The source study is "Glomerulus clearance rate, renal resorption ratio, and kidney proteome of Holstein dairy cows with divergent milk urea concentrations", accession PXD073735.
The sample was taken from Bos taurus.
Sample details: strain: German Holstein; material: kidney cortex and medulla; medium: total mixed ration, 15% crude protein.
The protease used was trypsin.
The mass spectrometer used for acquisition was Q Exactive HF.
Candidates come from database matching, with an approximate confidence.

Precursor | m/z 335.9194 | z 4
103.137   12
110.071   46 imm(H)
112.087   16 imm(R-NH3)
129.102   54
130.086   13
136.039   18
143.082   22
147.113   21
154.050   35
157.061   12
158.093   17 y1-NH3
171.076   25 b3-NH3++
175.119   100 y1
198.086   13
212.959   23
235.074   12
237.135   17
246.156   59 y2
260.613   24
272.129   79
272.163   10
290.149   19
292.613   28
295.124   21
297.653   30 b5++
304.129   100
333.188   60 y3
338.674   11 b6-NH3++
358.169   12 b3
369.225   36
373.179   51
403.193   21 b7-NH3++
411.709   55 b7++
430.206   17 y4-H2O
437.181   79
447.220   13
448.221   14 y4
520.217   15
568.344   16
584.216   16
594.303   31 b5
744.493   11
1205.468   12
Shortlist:
1) KNDVHVEADSAR - near certain, 99%
Precursor error: +0.3 ppm | Bond coverage: 7 of 11 | Protein: Synaptogyrin-2 (SYNGR2, A7E3W5) | Location: 135-146 | Organism: Bos taurus | Measured neutral mass: 1339.648 Da